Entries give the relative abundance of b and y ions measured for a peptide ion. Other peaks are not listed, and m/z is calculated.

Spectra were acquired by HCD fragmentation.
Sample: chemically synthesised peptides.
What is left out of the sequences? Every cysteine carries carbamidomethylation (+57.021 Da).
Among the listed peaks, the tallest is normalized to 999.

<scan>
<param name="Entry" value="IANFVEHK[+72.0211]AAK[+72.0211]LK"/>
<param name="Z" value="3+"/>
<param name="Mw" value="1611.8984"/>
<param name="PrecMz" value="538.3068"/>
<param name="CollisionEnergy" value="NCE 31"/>
<m_z>1353.72 1167.67 1082.56 1068.60 939.56 802.50 750.41 714.90 677.36 657.87 602.39 584.34 545.31 534.81 531.35 506.27 470.28 460.31 446.24 299.17 260.20 185.13 147.11</m_z>
<rel>7 93 16 178 289 239 999 574 360 394 210 491 21 149 112 18 197 40 10 69 276 740 336</rel>
<label>"b11" "y9" "b9" "y8" "y7" "y6" "y12++" "y11++" "b11++" "y10++" "y5" "y9++" "b5" "y8++" "y4" "b8++" "y7++" "y3" "b4" "b3" "y2" "b2" "y1"</label>
</scan>

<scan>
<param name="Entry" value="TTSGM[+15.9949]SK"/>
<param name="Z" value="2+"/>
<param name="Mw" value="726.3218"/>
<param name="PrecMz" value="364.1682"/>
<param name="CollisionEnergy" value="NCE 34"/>
<m_z>438.20 347.16 313.64 219.60 147.11</m_z>
<rel>56 77 50 44 999</rel>
<label>"y4" "b4" "y6++" "y4++" "y1"</label>
</scan>

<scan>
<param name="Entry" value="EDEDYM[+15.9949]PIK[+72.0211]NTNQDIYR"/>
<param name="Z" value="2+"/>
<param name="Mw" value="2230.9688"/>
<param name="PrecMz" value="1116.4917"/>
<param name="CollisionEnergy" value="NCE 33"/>
<m_z>1433.74 1223.60 1023.49 909.44 717.37 652.21 566.29 451.27 245.08 175.12</m_z>
<rel>999 428 351 91 63 91 81 113 134 193</rel>
<label>"y11" "y9" "y8" "y7" "y11++" "b5" "y4" "y3" "b2" "y1"</label>
</scan>

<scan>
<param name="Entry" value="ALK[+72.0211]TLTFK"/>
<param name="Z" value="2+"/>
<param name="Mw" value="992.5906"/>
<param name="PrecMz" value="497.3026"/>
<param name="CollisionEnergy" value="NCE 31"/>
<m_z>922.56 809.48 700.42 609.36 599.38 508.31 486.29 461.78 424.25 405.24 395.23 385.24 350.72 294.18 185.13 147.11</m_z>
<rel>44 999 3 680 8 188 59 210 1 173 241 213 2 277 316 283</rel>
<label>"y7" "y6" "b6" "y5" "b5" "y4" "b4" "y7++" "b7++" "y6++" "y3" "b3" "b6++" "y2" "b2" "y1"</label>
</scan>

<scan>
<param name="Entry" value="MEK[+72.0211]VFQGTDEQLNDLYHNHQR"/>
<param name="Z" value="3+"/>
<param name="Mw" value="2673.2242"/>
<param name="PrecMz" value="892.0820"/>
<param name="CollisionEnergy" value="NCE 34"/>
<m_z>1839.84 1566.74 1437.70 1309.64 1196.56 1107.52 1082.51 1057.99 967.49 920.42 891.91 854.40 841.39 783.87 691.34 655.32 598.78 560.27 554.28 461.21 440.24 303.18 261.09 175.12</m_z>
<rel>39 30 42 177 282 103 134 217 223 237 29 280 42 83 360 51 32 87 287 999 184 168 83 248</rel>
<label>"y15" "y12" "y11" "y10" "y9" "y18++" "y8" "y17++" "y7" "y15++" "y14++" "y6" "y13++" "y12++" "y5" "y10++" "y9++" "b4" "y4" "b3" "y3" "y2" "b2" "y1"</label>
</scan>

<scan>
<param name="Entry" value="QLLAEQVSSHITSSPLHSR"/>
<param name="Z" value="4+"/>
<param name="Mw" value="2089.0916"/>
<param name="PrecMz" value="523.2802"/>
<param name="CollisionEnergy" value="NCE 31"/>
<m_z>997.54 958.50 884.46 868.44 832.92 783.41 768.40 704.37 696.38 683.37 654.84 611.32 609.35 567.80 512.29 499.27 469.92 442.73 426.27 407.88 399.21 355.23 333.19 305.18 262.15 242.15 200.11 175.12</m_z>
<rel>22 32 999 68 157 80 120 181 333 42 462 155 212 76 93 26 54 51 9 32 151 46 52 182 97 178 125 313</rel>
<label>"y9" "b18++" "y8" "y16++" "y15++" "y7" "y14++" "y13++" "y6" "b6" "y12++" "y11++" "y5" "y10++" "y4" "y9++" "y13+++" "y8++" "b4" "y11+++" "y3" "b3" "y9+++" "y5++" "y2" "b2" "y3++" "y1"</label>
</scan>

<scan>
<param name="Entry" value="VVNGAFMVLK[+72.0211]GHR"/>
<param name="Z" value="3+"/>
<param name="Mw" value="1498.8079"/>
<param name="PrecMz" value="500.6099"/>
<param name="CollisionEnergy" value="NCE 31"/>
<m_z>1187.64 1059.58 912.51 781.47 719.35 682.40 651.34 594.32 569.32 565.81 530.29 456.76 441.25 391.24 369.20 341.70 313.19 312.18 285.16 199.14 175.12</m_z>
<rel>6 65 244 171 42 281 137 6 207 39 131 37 4 143 270 12 31 104 36 198 999</rel>
<label>"y10" "y8" "y7" "y6" "b7" "y5" "y11++" "y10++" "y4" "y9++" "y8++" "y7++" "b5" "y6++" "y3" "y5++" "b3" "y2" "y4++" "b2" "y1"</label>
</scan>

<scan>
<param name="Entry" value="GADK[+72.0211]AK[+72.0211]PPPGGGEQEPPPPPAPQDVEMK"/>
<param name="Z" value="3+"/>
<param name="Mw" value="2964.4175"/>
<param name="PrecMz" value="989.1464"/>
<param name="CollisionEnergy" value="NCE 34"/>
<m_z>1563.73 1402.70 1306.63 1305.65 1208.60 1126.04 1111.55 1077.51 1014.49 917.44 909.47 846.40 812.41 715.36 701.86 653.33 604.80 556.28 532.27 515.25 506.26 444.21 278.15 244.09 147.11</m_z>
<rel>86 398 343 433 999 293 727 136 410 83 78 380 74 440 557 559 802 519 73 244 107 201 259 70 152</rel>
<label>"b15" "y13" "b13" "y12" "y11" "y22++" "y10" "y21++" "y9" "y8" "b8" "y7" "b7" "b6" "y13++" "y12++" "y11++" "y10++" "b10++" "b5" "y4" "b4" "y2" "b3" "y1"</label>
</scan>

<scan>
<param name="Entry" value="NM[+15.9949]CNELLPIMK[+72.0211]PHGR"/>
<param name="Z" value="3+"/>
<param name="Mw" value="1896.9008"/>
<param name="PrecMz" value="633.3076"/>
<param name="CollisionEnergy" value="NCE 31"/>
<m_z>1636.83 1529.72 1120.63 1007.55 910.49 862.40 833.89 797.41 778.29 765.36 666.37 560.82 504.28 466.25 455.75 399.21 369.20 262.09 233.63 232.14 175.12</m_z>
<rel>11 54 60 925 244 28 8 475 18 48 276 20 960 999 57 312 137 132 17 183 476</rel>
<label>"y13" "b12" "y9" "y8" "y7" "b14++" "b13++" "y6" "b6" "b12++" "y5" "y9++" "y8++" "y4" "y7++" "y6++" "y3" "b2" "y4++" "y2" "y1"</label>
</scan>

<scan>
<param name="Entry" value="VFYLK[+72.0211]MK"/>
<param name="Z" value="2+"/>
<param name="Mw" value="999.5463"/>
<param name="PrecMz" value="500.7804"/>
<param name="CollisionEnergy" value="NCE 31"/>
<m_z>901.49 754.42 591.35 523.29 478.27 451.25 410.21 377.71 278.15 247.14 147.11</m_z>
<rel>278 999 296 22 463 19 38 17 118 323 158</rel>
<label>"y6" "y5" "y4" "b4" "y3" "y6++" "b3" "y5++" "y2" "b2" "y1"</label>
</scan>

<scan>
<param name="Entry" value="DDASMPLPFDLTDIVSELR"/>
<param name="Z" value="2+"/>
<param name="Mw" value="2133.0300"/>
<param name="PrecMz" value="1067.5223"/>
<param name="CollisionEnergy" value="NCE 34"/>
<m_z>1614.87 1517.82 1404.74 1307.68 1160.62 1045.59 932.50 831.46 716.43 702.87 603.35 504.28 389.13 302.10 288.20 231.06 175.12</m_z>
<rel>644 52 999 102 254 345 198 91 300 85 104 133 203 232 184 269 183</rel>
<label>"y14" "y13" "y12" "y11" "y10" "y9" "y8" "y7" "y6" "y12++" "y5" "y4" "b4" "b3" "y2" "b2" "y1"</label>
</scan>